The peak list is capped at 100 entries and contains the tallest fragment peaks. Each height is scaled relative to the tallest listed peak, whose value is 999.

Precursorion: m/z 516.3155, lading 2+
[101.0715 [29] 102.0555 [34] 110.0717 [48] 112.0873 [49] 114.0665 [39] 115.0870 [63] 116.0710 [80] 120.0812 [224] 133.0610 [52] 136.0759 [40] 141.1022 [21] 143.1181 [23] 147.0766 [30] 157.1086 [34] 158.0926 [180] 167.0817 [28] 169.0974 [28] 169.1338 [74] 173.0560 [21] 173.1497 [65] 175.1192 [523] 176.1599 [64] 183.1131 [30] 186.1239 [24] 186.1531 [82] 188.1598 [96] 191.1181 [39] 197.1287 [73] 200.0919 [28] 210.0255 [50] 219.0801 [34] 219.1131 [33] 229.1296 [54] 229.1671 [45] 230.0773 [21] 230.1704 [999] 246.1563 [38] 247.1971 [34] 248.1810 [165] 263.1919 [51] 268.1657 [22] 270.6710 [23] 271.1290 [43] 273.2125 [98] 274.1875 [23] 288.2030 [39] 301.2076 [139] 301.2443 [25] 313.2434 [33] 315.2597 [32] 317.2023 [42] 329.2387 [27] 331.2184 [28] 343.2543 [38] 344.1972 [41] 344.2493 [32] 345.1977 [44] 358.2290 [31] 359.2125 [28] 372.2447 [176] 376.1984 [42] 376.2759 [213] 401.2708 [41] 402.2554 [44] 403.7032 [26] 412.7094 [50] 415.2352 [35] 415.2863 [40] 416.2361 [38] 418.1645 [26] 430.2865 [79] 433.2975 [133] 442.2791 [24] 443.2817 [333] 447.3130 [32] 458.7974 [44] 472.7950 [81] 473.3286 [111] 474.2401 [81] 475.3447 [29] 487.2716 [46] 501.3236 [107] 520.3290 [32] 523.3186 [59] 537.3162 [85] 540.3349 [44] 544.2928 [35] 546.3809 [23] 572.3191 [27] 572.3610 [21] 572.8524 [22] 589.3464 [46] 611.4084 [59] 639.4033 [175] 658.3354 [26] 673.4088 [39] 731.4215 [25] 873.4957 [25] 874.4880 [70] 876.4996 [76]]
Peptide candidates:
  (tmt)-AAAPVFAR - confident
Calculated monoisotopic mass: 1030.6127 Da | Intensity explained: 48% | Bonds covered: 7 of 7 | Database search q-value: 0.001 | Measured neutral mass: 1030.616 Da
Explained peaks: 112.0873 is Imm-R-NH3, 120.0812 is Imm-F, 157.1086 is y1-H2O+, 158.0926 is y1-NH3+, 175.1192 is y1+, 229.1296 is y2-NH3+, 230.1704 is cleaved tag, 246.1563 is y2+, 268.1657 is internal APV, 273.2125 is a1+, 301.2076 is b1+, 344.1972 is internal PVF, 344.2493 is a2+, 372.2447 is b2+, 376.1984 is y3-NH3+, 415.2352 is internal APVF, 415.2863 is a3+, 443.2817 is b3+, 540.3349 is b4+, 572.3191 is y5-NH3+, 589.3464 is y5+, 611.4084 is a5+, 639.4033 is b5+, 731.4215 is y7+

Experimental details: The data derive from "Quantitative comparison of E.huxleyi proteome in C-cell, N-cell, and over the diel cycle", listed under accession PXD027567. The sample was taken from Emiliania huxleyi. Quantitative TMT proteomics of whole-cell Emiliania huxleyi proteome over a 24 hour light/dark cycle, and comparing calcifying C-cells with non-calcifying N-cells. The design samples time points across the diel cycle. Proteins were subjected to digestion with trypsin. Run on Q Exactive HF, fragmented with HCD.